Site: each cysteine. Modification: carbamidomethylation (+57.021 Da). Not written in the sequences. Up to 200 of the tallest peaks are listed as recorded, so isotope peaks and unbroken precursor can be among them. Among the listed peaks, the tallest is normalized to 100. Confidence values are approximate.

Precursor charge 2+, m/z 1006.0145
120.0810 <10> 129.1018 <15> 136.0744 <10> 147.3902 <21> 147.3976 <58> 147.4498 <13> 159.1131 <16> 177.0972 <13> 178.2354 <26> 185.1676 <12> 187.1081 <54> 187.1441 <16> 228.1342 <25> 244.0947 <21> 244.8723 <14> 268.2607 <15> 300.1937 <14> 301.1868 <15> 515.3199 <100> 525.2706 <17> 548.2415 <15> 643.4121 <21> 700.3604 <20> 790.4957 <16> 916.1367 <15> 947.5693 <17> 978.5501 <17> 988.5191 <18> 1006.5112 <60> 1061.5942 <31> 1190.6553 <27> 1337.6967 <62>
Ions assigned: 120.0810 immonium F, 129.1018 y1-H2O, 159.1131 a2, 187.1081 b2, 228.1342 internal LN, 244.0947 internal NE, 300.1937 b3, 515.3199 y5, 525.2706 b5-H2O, 643.4121 y6, 790.4957 y7, 1061.5942 y10, 1190.6553 y11, 1337.6967 y12
Ranked matches:
1. SVLNEMFEDGVFKPTVAK (90%)
Mods: none | Theoretical neutral mass: 2010.0132 Da | Precursor error: +0.6 ppm | Share of listed intensity explained: 53% | Bonds covered: 8 of 17 | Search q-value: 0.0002

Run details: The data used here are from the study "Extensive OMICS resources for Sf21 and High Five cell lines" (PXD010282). The study's record names Spodoptera frugiperda and Trichoplusia ni. The sample: strain: High Five; material: cells; extract: tryptic peptides, high pH reversed-phase prefractionated; method: MaxQuant Andromeda peak list, HCD FTMS. Proteins were digested with trypsin. Fragments with a clear isotope pattern were recalculated as singly charged ions.